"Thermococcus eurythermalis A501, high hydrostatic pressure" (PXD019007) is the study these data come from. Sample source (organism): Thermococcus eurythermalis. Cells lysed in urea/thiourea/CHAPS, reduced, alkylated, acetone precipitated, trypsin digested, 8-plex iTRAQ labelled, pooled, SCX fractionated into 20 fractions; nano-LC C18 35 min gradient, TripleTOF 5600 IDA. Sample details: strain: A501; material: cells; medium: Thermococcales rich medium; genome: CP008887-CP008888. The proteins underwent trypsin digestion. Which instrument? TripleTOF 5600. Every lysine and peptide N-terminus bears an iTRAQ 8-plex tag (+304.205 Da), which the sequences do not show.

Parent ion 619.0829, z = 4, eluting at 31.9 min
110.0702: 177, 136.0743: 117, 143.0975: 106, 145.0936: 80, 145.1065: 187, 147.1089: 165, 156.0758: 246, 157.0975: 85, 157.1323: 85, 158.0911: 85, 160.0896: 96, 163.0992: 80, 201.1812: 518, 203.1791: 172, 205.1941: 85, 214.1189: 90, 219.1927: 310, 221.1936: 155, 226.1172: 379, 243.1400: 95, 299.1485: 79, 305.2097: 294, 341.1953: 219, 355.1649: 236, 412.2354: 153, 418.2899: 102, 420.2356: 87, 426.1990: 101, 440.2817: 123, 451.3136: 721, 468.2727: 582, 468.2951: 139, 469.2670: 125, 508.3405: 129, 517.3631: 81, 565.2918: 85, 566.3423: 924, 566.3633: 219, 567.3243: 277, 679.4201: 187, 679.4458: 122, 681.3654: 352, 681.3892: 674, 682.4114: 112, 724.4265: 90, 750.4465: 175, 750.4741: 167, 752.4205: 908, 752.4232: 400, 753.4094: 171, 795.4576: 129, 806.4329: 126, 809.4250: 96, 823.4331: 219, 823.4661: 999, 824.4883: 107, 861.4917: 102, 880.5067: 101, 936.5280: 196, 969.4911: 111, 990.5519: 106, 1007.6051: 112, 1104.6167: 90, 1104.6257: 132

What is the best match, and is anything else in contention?
YVNAALAGSMSPQEALDK, 99%

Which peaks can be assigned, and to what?
823.4661 (b5), 566.3423 (y2), 451.3136 (y1), 681.3892 (b3), 468.2727 (b1), 752.4232 (b4), 305.2097 (intact tag), 936.5280 (b6), 679.4201 (y3), 750.4741 (y4), 806.4329 (b5-NH3), 440.2817 (a1), 136.0743 (imm. Y), 990.5519 (b7-NH3), 861.4917 (y5-H2O), 426.1990 (internal PQEA), 1104.6167 (y7), 724.4265 (a4)